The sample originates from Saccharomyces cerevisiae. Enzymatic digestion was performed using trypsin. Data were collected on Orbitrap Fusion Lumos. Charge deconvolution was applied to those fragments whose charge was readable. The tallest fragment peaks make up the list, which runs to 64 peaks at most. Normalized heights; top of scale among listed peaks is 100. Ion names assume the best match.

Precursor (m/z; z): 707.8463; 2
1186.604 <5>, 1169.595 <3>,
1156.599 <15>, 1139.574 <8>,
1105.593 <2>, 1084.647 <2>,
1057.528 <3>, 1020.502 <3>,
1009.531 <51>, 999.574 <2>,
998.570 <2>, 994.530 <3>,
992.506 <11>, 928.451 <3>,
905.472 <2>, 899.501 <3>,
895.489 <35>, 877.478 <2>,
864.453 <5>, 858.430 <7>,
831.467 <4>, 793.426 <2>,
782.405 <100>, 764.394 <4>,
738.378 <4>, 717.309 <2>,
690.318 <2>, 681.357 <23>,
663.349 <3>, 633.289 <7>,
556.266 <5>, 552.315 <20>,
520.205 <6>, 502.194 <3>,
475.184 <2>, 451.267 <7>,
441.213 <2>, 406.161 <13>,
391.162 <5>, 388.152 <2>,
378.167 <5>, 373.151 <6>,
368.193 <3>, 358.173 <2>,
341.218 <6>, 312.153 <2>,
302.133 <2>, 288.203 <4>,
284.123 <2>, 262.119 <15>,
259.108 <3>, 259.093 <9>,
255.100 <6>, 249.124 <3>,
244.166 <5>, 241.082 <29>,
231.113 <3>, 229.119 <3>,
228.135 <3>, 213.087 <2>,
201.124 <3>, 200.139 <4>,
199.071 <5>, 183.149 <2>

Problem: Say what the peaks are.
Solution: y2 +LR 288.203, y3 +Y 451.267, y4 +T 552.315, y5 +E 681.357, y6 +T 782.405, y7 +I 895.489, y8 +N 1009.531, y9 +F 1156.599, b2 +[+42.0106]-SE 259.093, b3 +F 406.161, b4 +N 520.205, b5 +I 633.289, y5-H2O 663.349, y6-H2O 764.394, y7-H2O 877.478, y8-NH3 992.506, y9-NH3 1139.574, b2-H2O 241.082, b3-H2O 388.152, b4-H2O 502.194, b6-NH3 717.309, a3 378.167, internal NI-CO 200.139, internal NI 228.135, internal FN 262.119, internal EFN-H2O 373.151, internal EFN 391.162

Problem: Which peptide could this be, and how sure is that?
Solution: [+42.0106]-SEFNITETYLR 99%

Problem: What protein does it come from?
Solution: Translation initiation factor eIF2B subunit alpha (GCN3, P14741), residues 2 to 12.

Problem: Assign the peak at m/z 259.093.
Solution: m/z 259.093 is labelled b2, which refers to the first 2 residues (SE), charge 1+.